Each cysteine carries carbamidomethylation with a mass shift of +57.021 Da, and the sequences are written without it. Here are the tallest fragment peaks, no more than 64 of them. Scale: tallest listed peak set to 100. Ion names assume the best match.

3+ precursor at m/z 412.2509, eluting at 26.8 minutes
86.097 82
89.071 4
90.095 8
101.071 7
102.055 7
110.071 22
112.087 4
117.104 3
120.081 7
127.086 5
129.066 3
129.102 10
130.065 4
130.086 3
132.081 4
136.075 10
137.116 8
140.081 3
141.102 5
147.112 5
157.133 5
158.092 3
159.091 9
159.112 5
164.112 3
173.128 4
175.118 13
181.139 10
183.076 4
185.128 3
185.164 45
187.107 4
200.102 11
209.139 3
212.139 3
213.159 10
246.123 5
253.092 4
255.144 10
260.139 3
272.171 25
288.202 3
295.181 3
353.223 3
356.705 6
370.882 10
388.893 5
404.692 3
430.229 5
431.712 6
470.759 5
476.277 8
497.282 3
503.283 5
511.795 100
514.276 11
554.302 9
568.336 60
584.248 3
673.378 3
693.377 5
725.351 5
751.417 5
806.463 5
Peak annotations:
175.118	y1 +R
272.171	y2 +P
497.282	y4 +PQ
554.302	y5 +G
476.277	y8^2 +QLR
511.795	y9^2 +A
568.336	y10^2 +L
213.159	b2 +VL
158.092	y1-NH3
255.144	y2-NH3
693.377	y6-NH3
806.463	y7-NH3
503.283	y9-NH3^2
185.164	a2
157.133	int(LA-CO)
185.128	int(LA)
200.102	int(AQ)
86.097	imm L/I
101.071	imm Q
112.087	imm R-NH3
Peptide matches:
1. VLAQLRGPQPR (99%)
Mods: none
Formula: C54H95N19O14
Calculated mass: 1233.7306 Da
Explained intensity: 63%
Backbone bonds with an ion: 7 of 10
Protein: Seizure 6-like protein 2 (SEZ6L2, Q6UXD5)
Residues: 592-602
Observed mass: 1233.731 Da

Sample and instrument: Sample source (organism): Homo sapiens. Conditions of this sample: strain: MDA-MB-231; material: conditioned medium (secretome); method: SILAC, Q Exactive. The digestion used trypsin. MS/MS fragmentation: HCD.